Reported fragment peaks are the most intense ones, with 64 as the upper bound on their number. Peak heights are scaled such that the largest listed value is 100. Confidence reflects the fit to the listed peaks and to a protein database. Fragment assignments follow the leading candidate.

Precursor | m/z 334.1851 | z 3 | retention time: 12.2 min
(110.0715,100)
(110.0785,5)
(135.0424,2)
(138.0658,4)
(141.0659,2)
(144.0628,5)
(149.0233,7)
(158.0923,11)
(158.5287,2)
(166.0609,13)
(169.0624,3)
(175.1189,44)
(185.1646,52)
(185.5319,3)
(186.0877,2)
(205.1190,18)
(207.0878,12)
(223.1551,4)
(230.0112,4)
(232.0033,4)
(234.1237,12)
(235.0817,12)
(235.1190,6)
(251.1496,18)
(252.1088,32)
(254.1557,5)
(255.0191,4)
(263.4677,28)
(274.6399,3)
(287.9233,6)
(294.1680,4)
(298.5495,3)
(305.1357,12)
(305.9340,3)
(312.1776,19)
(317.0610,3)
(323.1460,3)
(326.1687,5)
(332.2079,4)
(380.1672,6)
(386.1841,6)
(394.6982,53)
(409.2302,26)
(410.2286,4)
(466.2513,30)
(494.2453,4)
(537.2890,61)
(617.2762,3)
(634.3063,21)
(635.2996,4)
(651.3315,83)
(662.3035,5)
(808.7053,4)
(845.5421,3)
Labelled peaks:
175.1189,y1
312.1776,y2
409.2302,y3
205.1190,y3²⁺
466.2513,y4
537.2890,y5
651.3315,y6
326.1687,y6²⁺
394.6982,y7²⁺
263.4677,y7³⁺
158.0923,y1-NH3
294.1680,y2-H2O
634.3063,y6-NH3
386.1841,y7-NH3²⁺
332.2079,b3-H2O
185.1646,a2
186.0877,int. NA
223.1551,int. IH-CO
235.1190,int. PH
251.1496,int. IH
252.1088,int. HN
323.1460,int. HNA
380.1672,int. HNAG
110.0715,imm(H)
Putative peptide: VIHNAGPHR
Confidence: 0.99
Competing matches: none in contention
Modifications: none
Formula: C43H69N17O11
Calculated monoisotopic mass: 999.5362 Da
Share of listed intensity explained: 80%
Protein match: N-acetyllactosaminide beta-1,3-N-acetylglucosaminyltransferase 2 (B3GNT2, Q9NY97)
Location: 275-283
Species: Homo sapiens
Precursor neutral mass: 999.533 Da
Order not shown by the fragments: V1-I2

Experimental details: The sample originates from Homo sapiens. Spectra were acquired by HCD fragmentation.